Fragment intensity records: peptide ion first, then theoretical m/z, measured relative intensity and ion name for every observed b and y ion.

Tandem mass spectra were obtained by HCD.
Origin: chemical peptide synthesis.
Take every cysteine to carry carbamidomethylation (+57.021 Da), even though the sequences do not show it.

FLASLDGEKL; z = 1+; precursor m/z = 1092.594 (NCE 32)
260.197 55 y2
261.160 81 b2
332.197 47 b3
389.239 12 y3
419.229 38 b4
446.261 100 y4
532.313 10 b5
561.288 71 y5
647.340 29 b6
674.372 34 y6
704.361 11 b7
761.404 62 y7
832.441 55 y8
833.404 27 b8
945.525 17 y9
961.499 22 b9

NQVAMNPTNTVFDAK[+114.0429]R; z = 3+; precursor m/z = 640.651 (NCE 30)
175.119 10 y1
243.109 55 b2
342.177 25 b3
375.698 4 y5++
413.214 12 b4
417.257 4 y2
425.233 3 y6++
488.294 20 y3
544.255 7 b5
583.302 2 y9++
603.321 25 y4
631.828 35 y10++
658.298 14 b6
688.849 10 y11++
750.389 100 y5
755.350 2 b7
789.888 5 y13++
839.422 5 y14++
849.458 29 y6
950.505 22 y7
1064.548 32 y8
1071.489 2 b10
1165.596 6 y9
1262.649 17 y10

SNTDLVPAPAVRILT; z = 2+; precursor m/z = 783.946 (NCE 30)
202.082 5 b2
303.130 3 b3
418.157 11 b4
469.295 2 y9++
502.335 1 y4
531.241 13 b5
630.309 7 b6
769.493 6 y7
840.530 2 y8
937.583 100 y9
1036.651 10 y10
1149.735 2 y11
1264.762 1 y12